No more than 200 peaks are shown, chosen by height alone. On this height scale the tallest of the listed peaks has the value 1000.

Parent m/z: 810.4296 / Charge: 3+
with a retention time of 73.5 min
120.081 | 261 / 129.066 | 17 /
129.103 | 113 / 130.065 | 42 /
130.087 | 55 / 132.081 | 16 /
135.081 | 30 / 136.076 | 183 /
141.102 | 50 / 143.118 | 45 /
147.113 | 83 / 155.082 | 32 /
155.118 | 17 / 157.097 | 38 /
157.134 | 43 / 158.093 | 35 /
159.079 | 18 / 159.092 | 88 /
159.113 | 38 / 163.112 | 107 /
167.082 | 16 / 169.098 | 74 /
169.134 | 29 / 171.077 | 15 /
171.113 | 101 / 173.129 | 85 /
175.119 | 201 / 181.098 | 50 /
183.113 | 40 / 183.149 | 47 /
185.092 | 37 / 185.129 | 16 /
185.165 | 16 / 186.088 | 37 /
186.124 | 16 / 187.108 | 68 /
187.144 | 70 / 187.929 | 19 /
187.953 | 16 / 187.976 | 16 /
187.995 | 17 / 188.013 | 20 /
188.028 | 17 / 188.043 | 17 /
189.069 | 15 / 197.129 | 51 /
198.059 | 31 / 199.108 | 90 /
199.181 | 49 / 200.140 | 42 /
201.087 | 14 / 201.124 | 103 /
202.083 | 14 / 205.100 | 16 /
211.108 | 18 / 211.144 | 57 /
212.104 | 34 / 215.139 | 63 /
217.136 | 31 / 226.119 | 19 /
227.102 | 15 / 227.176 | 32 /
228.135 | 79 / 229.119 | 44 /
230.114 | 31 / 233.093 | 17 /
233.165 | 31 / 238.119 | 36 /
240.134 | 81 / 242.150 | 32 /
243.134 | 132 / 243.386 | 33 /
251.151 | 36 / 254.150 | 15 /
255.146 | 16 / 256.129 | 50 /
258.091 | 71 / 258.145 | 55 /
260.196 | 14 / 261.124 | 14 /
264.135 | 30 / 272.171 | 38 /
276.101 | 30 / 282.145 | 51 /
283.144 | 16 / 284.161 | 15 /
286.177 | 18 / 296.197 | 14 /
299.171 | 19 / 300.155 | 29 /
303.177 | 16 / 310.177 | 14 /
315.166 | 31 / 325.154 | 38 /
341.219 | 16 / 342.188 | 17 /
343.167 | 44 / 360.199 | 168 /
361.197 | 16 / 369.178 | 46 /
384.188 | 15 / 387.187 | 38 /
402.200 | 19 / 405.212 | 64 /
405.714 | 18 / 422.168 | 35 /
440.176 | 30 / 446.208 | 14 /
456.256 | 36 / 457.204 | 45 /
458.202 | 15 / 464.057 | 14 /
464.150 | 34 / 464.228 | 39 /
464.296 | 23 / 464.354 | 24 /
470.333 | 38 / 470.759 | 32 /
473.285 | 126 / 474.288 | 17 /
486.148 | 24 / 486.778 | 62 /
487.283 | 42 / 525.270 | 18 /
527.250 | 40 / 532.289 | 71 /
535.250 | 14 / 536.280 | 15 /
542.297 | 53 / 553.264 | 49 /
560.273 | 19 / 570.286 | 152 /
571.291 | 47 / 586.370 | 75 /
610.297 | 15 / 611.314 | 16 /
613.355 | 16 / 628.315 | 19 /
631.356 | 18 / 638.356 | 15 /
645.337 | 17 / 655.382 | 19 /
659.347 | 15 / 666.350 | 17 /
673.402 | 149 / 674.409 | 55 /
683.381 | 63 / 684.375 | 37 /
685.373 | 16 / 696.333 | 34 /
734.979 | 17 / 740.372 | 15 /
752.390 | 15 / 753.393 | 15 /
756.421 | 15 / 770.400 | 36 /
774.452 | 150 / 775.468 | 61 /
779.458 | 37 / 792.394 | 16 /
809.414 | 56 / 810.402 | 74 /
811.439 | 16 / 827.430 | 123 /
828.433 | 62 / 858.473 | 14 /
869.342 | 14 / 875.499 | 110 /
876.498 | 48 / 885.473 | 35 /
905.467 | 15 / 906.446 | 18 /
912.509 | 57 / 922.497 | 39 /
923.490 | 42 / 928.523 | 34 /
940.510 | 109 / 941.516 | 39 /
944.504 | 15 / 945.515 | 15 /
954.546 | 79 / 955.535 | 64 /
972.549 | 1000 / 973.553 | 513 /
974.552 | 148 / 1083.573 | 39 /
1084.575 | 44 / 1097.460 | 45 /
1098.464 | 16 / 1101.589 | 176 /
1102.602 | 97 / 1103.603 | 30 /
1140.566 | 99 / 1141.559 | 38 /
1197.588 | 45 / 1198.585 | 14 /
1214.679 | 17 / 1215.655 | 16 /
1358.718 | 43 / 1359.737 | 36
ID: PASSNLLSGLMGSLEPTTSLLGQR
Confidence in the match: firm, 99%
Close rivals: nothing close
Elemental formula: C103H177N29O36S | Bond coverage: 21 of 23 | Taxon: Homo sapiens
Peak assignments: 175.119 = y1, 303.177 = y2, 360.199 = y3, 473.285 = y4, 586.370 = y5, 673.402 = y6, 774.452 = y7, 875.499 = y8, 972.549 = y9, 486.778 = y9(2+), 1101.589 = y10, 1214.679 = y11, 1358.718 = y13, 169.098 = b2, 256.129 = b3, 343.167 = b4, 457.204 = b5, 570.286 = b6, 683.381 = b7, 770.400 = b8, 827.430 = b9, 940.510 = b10, 158.093 = y1-17, 342.188 = y3-18, 456.256 = y4-17, 655.382 = y6-18, 858.473 = y8-17, 954.546 = y9-18, 955.535 = y9-17, 1083.573 = y10-18, 1084.575 = y10-17, 542.297 = y10-18(2+), 238.119 = b3-18, 325.154 = b4-18, 440.176 = b5-17, 553.264 = b6-17, 666.350 = b7-17, 752.390 = b8-18, 922.497 = b10-18, 923.490 = b10-17, 1197.588 = b13-18, 141.102 = a2, 228.135 = a3, 315.166 = a4, 143.118 = int. GL-28, 159.079 = int. AS, 171.113 = int. GL, 173.129 = int. LS-28, 181.098 = int. PT-18, 183.113 = int. LS-18, 186.088 = int. GQ, 189.069 = int. MG, 199.108 = int. PT, 199.181 = int. LL-28, 201.124 = int. LS, 202.083 = int. SN, 215.139 = int. LE-28, 227.102 = int. EP, 227.176 = int. LL, 240.134 = int. LSG-18, 243.134 = int. LE, 258.091 = int. MGS-18, 258.145 = int. LSG, 276.101 = int. MGS, 282.145 = int. PTT-18, 299.171 = int. LGQ, 300.155 = int. PTT, 341.219 = int. NLL, 387.187 = int. GSLE, 402.200 = int. SSNL, 613.355 = int. PTTSLL, 474.288 = y4 13C, 487.283 = y9(2+) 13C, 571.291 = b6 13C, 674.409 = y6 13C, 828.433 = b9 13C, 876.498 = y8 13C, 941.516 = b10 13C, 973.553 = y9 13C, 974.552 = y9 13C2, 1102.602 = y10 13C, 1103.603 = y10 13C2, 1198.585 = b13-18 13C

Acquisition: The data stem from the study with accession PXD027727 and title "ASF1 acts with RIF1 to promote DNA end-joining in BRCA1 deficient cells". Source organism: Homo sapiens. Recorded for this sample: strain: HEK293T; material: cells; genotype: overexpression of SFB-tagged ASF1A; treatment: bait: SFB-ASF1A; extract: tandem affinity purification. Digestion of the proteins employed trypsin. The mass spectrometer used was Q Exactive HF, with HCD as the fragmentation method.